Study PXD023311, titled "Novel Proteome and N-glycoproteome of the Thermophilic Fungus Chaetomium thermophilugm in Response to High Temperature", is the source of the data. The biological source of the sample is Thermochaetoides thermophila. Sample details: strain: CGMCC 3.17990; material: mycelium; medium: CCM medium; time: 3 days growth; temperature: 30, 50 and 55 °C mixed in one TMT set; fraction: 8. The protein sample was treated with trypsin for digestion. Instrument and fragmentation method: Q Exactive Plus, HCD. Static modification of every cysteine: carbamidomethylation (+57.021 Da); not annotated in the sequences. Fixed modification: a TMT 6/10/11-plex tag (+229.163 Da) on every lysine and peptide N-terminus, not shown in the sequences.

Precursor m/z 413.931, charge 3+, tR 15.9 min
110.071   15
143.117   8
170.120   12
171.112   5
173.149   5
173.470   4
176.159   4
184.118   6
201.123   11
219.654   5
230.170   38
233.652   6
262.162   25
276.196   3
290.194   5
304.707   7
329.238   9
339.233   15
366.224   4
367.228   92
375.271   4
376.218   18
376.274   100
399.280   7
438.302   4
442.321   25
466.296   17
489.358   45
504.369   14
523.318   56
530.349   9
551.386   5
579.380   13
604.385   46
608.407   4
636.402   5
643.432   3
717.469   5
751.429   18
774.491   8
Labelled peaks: {"376.27": "y1 +K", "489.36": "y2 +I", "604.39": "y3 +D", "717.47": "y4 +L", "774.49": "y5 +G", "367.23": "b1 +H", "184.12": "b1++", "466.30": "b2 +V", "233.65": "b2++", "523.32": "b3 +G", "262.16": "b3++", "636.40": "b4 +L", "751.43": "b5 +D", "376.22": "b5++", "339.23": "a1", "438.30": "a2", "608.41": "a4", "143.12": "GL-CO internal", "171.11": "GL internal", "110.07": "immonium H", "230.17": "cleaved tag"}
Putative peptide: HVGLDIK - 0.99
Molecular formula: C51[13C]8H100N12[15N]2O14
Calculated mass: 1238.7753 Da
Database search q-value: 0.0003
Species: Chaetomium thermophilum